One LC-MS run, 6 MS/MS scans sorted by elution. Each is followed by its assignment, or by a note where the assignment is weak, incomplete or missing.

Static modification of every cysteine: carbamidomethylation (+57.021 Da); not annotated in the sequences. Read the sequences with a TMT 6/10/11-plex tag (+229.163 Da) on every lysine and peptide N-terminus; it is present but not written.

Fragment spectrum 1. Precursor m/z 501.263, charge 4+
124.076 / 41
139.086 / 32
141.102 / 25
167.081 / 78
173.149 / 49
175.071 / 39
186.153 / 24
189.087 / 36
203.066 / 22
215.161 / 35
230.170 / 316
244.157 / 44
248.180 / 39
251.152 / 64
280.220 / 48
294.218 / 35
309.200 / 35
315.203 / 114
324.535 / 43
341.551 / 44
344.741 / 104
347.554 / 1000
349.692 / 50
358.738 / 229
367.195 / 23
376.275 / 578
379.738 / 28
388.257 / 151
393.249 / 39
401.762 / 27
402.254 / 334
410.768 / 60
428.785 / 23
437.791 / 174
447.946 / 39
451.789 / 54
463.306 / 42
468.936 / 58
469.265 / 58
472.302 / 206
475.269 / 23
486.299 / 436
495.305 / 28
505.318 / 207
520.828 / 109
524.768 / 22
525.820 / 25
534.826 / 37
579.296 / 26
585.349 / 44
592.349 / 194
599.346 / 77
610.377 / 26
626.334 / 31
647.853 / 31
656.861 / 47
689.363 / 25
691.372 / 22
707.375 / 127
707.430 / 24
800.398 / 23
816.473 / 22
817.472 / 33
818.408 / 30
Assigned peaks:
m/z 175.071: internal DS-CO
m/z 203.066: internal DS
m/z 230.170: tag ion
m/z 244.157: y2-H2O++
m/z 294.218: b1++
m/z 358.738: b2++
m/z 376.275: y1
m/z 393.249: b3-H2O++
m/z 402.254: b3++
m/z 451.789: b4++
m/z 486.299: b5-H3PO4++
m/z 505.318: y2
m/z 534.826: b6-H3PO4++
m/z 592.349: y3
m/z 599.346: b7-H3PO4++
m/z 656.861: b8-H3PO4++
m/z 689.363: y4-H2O
m/z 707.375: y4
m/z 818.408: y5-H2O
Sequence: KESVS[Phospho]PEDSEK [confident, 98%]
Chemical formula: C74[13C]12H144N16[15N]3O32P | Explained intensity: 47% | Organism: Homo sapiens | Residues the ladder does not order: S5-E7

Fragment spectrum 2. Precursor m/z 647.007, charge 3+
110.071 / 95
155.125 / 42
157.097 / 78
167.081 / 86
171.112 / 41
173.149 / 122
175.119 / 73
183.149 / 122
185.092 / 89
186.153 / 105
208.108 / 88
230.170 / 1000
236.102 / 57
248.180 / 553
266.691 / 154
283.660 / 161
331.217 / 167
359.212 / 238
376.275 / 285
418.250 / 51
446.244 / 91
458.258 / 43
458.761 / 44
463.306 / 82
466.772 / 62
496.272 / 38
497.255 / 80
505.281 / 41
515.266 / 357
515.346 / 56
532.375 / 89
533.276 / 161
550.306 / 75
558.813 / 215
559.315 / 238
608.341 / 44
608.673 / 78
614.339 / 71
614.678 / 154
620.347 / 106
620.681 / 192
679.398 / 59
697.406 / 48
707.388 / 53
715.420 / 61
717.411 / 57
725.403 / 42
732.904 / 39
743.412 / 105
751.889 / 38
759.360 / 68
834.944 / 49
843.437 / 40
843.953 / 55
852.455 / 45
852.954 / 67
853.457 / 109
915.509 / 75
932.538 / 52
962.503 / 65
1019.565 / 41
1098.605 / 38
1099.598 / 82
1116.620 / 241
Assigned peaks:
m/z 230.170: tag ion
m/z 266.691: y2++
m/z 331.217: a1
m/z 359.212: b1
m/z 376.275: y1
m/z 446.244: b2
m/z 458.258: y6-NH3++
m/z 458.761: y6-NH3++ 13C
m/z 466.772: y6++
m/z 515.266: b3-H3PO4
m/z 515.346: y2-NH3
m/z 532.375: y2
m/z 550.306: y8-NH3++
m/z 558.813: y8++
m/z 559.315: y8++ 13C
m/z 614.339: parent-H3PO4+++
m/z 614.678: parent-H3PO4+++ 13C
m/z 717.411: y4-NH3
m/z 725.403: b5-H3PO4
m/z 915.509: y6-NH3
m/z 932.538: y6
m/z 1019.565: y7
m/z 1098.605: y8-H2O
m/z 1099.598: y8-NH3
m/z 1116.620: y8
Sequence: ESS[Phospho]PIPSPTSDRK [probable, 90%]
Chemical formula: C74[13C]8H138N19[15N]2O30P | Explained intensity: 53% | Organism: Homo sapiens | Residues the ladder does not order: S3-I5, P8-D11

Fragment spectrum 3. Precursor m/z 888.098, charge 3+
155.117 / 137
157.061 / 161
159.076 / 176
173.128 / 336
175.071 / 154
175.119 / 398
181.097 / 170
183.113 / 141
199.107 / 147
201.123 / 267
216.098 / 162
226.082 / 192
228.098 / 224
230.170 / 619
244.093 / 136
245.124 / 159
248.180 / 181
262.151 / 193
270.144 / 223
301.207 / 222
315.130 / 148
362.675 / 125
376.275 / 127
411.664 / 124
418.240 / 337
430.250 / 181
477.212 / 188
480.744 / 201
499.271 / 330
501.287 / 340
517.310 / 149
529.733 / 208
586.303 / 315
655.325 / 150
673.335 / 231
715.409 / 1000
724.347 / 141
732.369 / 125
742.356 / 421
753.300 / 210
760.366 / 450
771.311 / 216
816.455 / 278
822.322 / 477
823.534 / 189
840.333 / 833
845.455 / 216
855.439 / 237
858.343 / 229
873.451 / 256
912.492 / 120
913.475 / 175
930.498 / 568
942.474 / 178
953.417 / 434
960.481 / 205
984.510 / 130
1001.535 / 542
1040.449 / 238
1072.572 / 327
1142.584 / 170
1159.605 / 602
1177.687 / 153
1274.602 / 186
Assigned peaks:
m/z 157.061: internal SS-H2O
m/z 159.076: internal SA
m/z 173.128: internal SI-CO
m/z 175.071: internal SS
m/z 175.119: y1
m/z 181.097: internal TP-H2O
m/z 183.113: internal SI-H2O
m/z 199.107: internal TP
m/z 201.123: internal SI
m/z 216.098: internal NT
m/z 230.170: tag ion
m/z 245.124: y2-NH3
m/z 262.151: y2
m/z 301.207: b1
m/z 418.240: y4
m/z 430.250: b2
m/z 499.271: b3-H3PO4
m/z 517.310: y5
m/z 586.303: b4-H3PO4
m/z 673.335: b5-H3PO4
m/z 715.409: y7
m/z 753.300: b5-H2O
m/z 760.366: b6-H3PO4
m/z 771.311: b5
m/z 816.455: y8
m/z 840.333: b6-H2O
m/z 855.439: parent-H3PO4+++
m/z 858.343: b6
m/z 873.451: b7-H3PO4
m/z 912.492: y9-H2O
m/z 913.475: y9-NH3
m/z 930.498: y9
m/z 953.417: b7-H2O
m/z 960.481: b8-H3PO4
m/z 984.510: y10-NH3
m/z 1001.535: y10
m/z 1040.449: b8-H2O
m/z 1072.572: y11
m/z 1142.584: y12-NH3
m/z 1159.605: y12
Sequence: AES[Phospho]SSSISSSASLSAANTPTVGVSR [probable, 95%]
Chemical formula: C102[13C]4H182N30[15N]O46P | Explained intensity: 72% | Organism: Homo sapiens | Residues the ladder does not order: S3-S5, I7-L13, P19-T20, G22-V23

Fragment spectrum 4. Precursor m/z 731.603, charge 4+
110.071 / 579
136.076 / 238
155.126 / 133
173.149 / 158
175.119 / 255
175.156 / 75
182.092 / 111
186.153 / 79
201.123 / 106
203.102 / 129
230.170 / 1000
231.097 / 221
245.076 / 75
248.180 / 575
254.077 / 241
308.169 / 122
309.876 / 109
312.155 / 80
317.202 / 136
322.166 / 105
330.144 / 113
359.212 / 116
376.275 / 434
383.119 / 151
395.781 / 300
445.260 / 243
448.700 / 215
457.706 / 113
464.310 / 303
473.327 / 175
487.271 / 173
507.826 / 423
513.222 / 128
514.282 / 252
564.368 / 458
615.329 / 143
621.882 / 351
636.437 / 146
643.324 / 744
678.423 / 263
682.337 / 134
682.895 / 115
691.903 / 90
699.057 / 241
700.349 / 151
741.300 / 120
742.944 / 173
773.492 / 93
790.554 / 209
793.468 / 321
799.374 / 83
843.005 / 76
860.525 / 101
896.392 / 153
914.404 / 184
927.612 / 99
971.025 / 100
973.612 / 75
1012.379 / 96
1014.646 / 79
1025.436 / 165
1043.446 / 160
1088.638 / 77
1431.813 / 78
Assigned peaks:
m/z 110.071: imm(H)
m/z 201.123: internal VT
m/z 203.102: internal TE-CO
m/z 230.170: tag ion
m/z 231.097: internal TE
m/z 245.076: internal DE
m/z 309.876: y4+++
m/z 317.202: b1
m/z 376.275: y1
m/z 395.781: y3++
m/z 445.260: b2
m/z 464.310: y4++
m/z 507.826: y5++
m/z 514.282: b3-H3PO4
m/z 564.368: y6++
m/z 621.882: y7++
m/z 643.324: b4-H3PO4
m/z 678.423: y8++
m/z 741.300: b4
m/z 742.944: y9++
m/z 790.554: y3
m/z 793.468: y10++
m/z 843.005: y11++
m/z 927.612: y4
m/z 1012.379: b7-H3PO4
m/z 1014.646: y5
Sequence: SQS[Phospho]ESS[Phospho]DEVTELDLSHGKK [possible, 60%]; SQS[Phospho]ES[Phospho]SDEVTELDLSHGKK [unlikely, 35%]
The doubt is over which residue is modified.
Organism: Homo sapiens

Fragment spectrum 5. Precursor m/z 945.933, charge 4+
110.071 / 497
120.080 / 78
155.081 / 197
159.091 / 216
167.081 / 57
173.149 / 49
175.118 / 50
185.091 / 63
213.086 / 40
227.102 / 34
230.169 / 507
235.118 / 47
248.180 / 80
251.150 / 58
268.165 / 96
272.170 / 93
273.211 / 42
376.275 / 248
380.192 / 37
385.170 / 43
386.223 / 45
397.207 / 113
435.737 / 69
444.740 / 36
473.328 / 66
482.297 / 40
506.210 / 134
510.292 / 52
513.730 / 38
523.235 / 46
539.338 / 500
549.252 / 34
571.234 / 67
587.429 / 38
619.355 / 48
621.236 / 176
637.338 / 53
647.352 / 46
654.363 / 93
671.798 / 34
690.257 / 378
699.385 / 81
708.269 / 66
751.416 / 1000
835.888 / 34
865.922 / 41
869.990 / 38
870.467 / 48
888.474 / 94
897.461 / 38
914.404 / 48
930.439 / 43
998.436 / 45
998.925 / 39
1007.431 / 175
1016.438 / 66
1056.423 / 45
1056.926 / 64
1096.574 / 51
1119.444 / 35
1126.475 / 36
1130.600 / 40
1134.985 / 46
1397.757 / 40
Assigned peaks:
m/z 110.071: imm(H)
m/z 155.081: internal PG
m/z 159.091: imm(W)
m/z 167.081: internal SP-H2O
m/z 185.091: internal SP
m/z 213.086: internal PD
m/z 230.169: tag ion
m/z 235.118: internal HP
m/z 251.150: internal LH
m/z 268.165: internal PGL
m/z 376.275: y1
m/z 380.192: internal ELH
m/z 385.170: internal PSAE
m/z 397.207: internal PGLE
m/z 435.737: y5-H2O++
m/z 444.740: y5++
m/z 510.292: internal PGLEL
m/z 539.338: y2
m/z 571.234: internal PSAEAD
m/z 637.338: y3-NH3
m/z 647.352: internal PGLELH
m/z 654.363: y3
m/z 671.798: b10-NH3++
m/z 699.385: y10++
m/z 751.416: y4
m/z 870.467: y5-H2O
m/z 888.474: y5
m/z 914.404: b15-NH3++
m/z 1007.431: b17-NH3++
m/z 1130.600: y7
m/z 1397.757: y10
Sequence: CDDSPRTPSNTPSAEADWS[Phospho]PGLELHPDYK [unlikely, 20%]; CDDSPRT[Phospho]PSNTPSAEADWSPGLELHPDYK [unlikely, 20%]; CDDSPRTPSNT[Phospho]PSAEADWSPGLELHPDYK [unlikely, 20%]; CDDS[Phospho]PRTPSNTPSAEADWSPGLELHPDYK [unlikely, 15%]; another sequence or form [unlikely, 25%]
The doubt is over which residue is modified.

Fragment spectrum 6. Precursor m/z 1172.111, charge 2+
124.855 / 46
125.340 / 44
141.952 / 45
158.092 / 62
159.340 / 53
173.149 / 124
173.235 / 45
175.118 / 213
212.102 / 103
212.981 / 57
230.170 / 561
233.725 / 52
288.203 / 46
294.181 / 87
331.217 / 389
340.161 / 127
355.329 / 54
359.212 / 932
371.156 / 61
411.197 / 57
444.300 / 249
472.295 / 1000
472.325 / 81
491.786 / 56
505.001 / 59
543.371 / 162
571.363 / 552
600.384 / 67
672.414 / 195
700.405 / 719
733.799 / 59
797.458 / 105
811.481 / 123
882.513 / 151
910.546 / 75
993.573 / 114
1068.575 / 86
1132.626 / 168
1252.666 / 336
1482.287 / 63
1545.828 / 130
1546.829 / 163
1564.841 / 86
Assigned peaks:
m/z 158.092: y1-NH3
m/z 175.118: y1
m/z 212.102: internal PN
m/z 230.170: tag ion
m/z 288.203: y2
m/z 331.217: a1
m/z 340.161: internal PNQ
m/z 359.212: b1
m/z 371.156: internal PSGE
m/z 411.197: internal APNQ
m/z 444.300: a2
m/z 472.295: b2
m/z 472.325: y4
m/z 543.371: a3
m/z 571.363: b3
m/z 600.384: y5
m/z 672.414: a4
m/z 700.405: b4
m/z 797.458: b5
m/z 811.481: y7
m/z 882.513: y8
m/z 910.546: b6
m/z 993.573: b7-H3PO4
m/z 1068.575: y10
m/z 1252.666: y12
m/z 1545.828: y15-H3PO4
m/z 1546.829: y15-H3PO4 13C
Sequence: ELVEPLT[Phospho]PSGEAPNQALLR [confident, 99%]
Chemical formula: C97[13C]4H169N25[15N]O35P | Explained intensity: 86% | Organism: Homo sapiens | Residues the ladder does not order: P8-S9, G10-E11, P13-N14, A16-L17

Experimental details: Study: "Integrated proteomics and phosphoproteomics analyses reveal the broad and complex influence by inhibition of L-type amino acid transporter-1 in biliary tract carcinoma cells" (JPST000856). Organism(s): Homo sapiens. Sample details: strain: HuCCT1; material: biliary tract cancer cells; extract: IMAC phosphopeptide enrichment. Peptides were produced with trypsin as the protease. Recorded on Q Exactive.